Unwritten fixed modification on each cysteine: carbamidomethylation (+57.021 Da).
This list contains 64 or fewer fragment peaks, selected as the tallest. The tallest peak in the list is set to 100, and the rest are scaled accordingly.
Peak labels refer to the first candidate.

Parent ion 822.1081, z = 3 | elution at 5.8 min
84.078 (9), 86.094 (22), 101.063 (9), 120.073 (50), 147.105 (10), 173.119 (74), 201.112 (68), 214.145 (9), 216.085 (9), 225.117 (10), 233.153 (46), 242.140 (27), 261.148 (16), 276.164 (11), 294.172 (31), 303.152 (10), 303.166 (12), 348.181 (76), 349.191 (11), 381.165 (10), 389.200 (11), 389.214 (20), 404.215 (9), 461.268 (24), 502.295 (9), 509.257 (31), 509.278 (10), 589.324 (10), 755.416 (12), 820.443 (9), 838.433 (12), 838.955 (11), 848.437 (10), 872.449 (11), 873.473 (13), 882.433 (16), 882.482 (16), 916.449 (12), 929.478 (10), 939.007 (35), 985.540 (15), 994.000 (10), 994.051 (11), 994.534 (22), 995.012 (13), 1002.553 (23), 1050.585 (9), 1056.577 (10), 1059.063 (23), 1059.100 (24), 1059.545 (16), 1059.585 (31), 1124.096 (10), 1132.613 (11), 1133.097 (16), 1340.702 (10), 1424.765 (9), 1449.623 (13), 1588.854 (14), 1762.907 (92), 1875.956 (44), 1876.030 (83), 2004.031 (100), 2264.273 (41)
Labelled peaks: 509.278 is y4, 348.181 is y6++ +SV, 1588.854 is y13, 838.433 is y14++ +S, 1762.907 is y15 +S, 1876.030 is y16 +L, 2004.031 is y17 +Q, 1059.063 is y18++ +L, 1132.613 is y19++ +F, 461.268 is b4, 589.324 is b5 +Q, 1424.765 is y12-NH3, 929.478 is y16-H2O++, 994.000 is y17-NH3++, 1124.096 is y19-NH3++, 389.214 is internal FLQ, 86.094 is immonium L/I
Proposed peptides:
1) SLFLQLSSFLERKGYSVSQFK: 0.90
Formula: C115H178N28O32
Monoisotopic mass: 2463.3162 Da
Error: -5.6 ppm
Bond coverage: 9 of 20

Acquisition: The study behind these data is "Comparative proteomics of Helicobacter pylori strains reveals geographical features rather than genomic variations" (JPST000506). The sample: organism: Helicobacter pylori. Proteolytic enzyme: trypsin.